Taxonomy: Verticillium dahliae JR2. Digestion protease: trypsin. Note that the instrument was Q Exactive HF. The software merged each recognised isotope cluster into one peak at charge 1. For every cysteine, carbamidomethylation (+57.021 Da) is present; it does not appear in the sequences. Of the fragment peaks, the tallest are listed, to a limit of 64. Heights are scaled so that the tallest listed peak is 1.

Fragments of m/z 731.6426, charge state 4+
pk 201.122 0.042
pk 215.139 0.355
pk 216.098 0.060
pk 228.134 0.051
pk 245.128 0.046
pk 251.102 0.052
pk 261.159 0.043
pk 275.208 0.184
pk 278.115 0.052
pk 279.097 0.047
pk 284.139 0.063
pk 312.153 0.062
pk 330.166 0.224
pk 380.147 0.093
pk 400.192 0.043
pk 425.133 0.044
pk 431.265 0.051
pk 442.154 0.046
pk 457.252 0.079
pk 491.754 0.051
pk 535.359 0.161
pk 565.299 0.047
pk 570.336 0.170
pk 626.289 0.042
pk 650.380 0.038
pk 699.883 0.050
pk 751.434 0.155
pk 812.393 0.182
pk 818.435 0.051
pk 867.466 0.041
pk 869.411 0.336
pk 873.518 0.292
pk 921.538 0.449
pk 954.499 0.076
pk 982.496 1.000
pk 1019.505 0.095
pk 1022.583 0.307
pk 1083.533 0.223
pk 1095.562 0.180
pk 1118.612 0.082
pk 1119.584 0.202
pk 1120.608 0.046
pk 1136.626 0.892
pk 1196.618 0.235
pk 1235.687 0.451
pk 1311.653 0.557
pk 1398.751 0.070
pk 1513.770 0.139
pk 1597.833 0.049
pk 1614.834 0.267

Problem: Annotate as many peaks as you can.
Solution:
b2 215.139
internal NT 216.098
internal DY-CO 251.102
internal FI 261.159
y2 275.208
internal DY 279.097
b3-H2O 312.153
b3 330.166
internal DAGR 400.192
y4 535.359
y5 650.380
y12²⁺ 699.883
y6 751.434
y8 921.538
y9 1022.583
b11 1083.533
y10-H2O 1118.612
y10-NH3 1119.584
y10 1136.626
b12 1196.618
y11 1235.687
y12 1398.751
y13 1513.770
y14-NH3 1597.833
y14 1614.834

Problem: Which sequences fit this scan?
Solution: TIDAGRPESVGIITDYVNTGLTDFIKK
Confidence in the match: 99%
Runners-up: nothing close